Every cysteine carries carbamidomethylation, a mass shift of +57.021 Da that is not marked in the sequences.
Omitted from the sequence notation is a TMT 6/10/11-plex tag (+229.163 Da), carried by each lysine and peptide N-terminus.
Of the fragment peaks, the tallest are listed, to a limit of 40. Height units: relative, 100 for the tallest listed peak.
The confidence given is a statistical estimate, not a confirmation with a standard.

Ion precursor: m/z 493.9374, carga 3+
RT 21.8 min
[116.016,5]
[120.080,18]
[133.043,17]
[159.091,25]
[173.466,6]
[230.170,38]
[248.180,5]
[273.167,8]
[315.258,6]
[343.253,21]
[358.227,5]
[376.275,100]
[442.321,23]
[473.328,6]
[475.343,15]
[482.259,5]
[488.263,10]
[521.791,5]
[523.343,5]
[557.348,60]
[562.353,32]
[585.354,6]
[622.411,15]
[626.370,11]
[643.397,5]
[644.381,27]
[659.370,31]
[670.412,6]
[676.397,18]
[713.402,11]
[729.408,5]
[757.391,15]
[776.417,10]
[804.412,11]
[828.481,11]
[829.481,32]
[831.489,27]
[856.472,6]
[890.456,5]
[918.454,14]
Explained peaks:
376.275,y1
562.353,y2
676.397,y3
343.253,b1
442.321,b2
557.348,b3
644.381,b4
804.412,b5
918.454,b6
273.167,y2-NH3²⁺
659.370,y3-NH3
626.370,b4-H2O
315.258,a1
776.417,a5
890.456,a6
488.263,precursor-NH3³⁺
133.043,imm. C(cam)
159.091,imm. W
230.170,intact tag
Proposed sequence: IVDSCNWK [99%]
Molecular formula: C60[13C]8H108N14[15N]2O18S
Error: -3.6 ppm
Matched intensity: 68%
Cleavages seen: 7 of 7
Taxon: Chaetomium thermophilum
Measured neutral mass: 1478.790 Da
Order taken from the database: none

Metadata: This sample is of Thermochaetoides thermophila origin. Conditions of this sample: strain: CGMCC 3.17990; material: mycelium; medium: CCM medium; time: 3 days growth; temperature: 30, 50 and 55 °C mixed in one TMT set; fraction: 10. The peptides come from proteins digested with trypsin. Acquisition: HCD on Q Exactive Plus.